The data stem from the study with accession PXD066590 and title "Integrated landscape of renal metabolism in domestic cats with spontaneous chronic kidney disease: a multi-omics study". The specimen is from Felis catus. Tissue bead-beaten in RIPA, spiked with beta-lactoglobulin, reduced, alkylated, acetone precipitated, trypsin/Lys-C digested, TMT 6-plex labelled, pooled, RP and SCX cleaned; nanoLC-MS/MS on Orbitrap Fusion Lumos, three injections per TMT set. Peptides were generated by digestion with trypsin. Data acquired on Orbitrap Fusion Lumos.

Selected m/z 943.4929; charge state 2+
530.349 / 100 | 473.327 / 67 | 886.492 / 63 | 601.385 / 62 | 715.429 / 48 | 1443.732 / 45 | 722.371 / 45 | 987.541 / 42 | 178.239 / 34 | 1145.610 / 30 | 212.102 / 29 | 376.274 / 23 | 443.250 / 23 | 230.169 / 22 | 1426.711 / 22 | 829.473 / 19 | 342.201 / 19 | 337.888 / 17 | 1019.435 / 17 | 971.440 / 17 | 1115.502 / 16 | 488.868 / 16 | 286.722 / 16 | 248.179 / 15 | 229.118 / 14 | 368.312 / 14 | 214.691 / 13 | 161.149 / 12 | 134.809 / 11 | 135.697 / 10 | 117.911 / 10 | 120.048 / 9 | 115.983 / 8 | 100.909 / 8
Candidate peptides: {"LDITPNSGTTGNNAGPK(tmt)": "confident, 99%"}
Calculated monoisotopic mass: 1884.9744 Da
Precursor error: -1.7 ppm
Intensity explained: 73%
Bonds covered: 12 of 16
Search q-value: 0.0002
Source protein: N-myc downstream-regulated gene 1 protein (NDRG1, A0ABI7WCY6)
Marked peaks: 530.35 is y3; 473.33 is y2; 886.49 is y7; 601.39 is y4; 715.43 is y5; 1443.73 is y13; 722.37 is y13++; 987.54 is y8; 1145.61 is y10; 212.10 is int(PN); 376.27 is y1; 443.25 is b4; 230.17 is whole tag; 1426.71 is y13-NH3; 829.47 is y6; 342.20 is b3; 229.12 is b2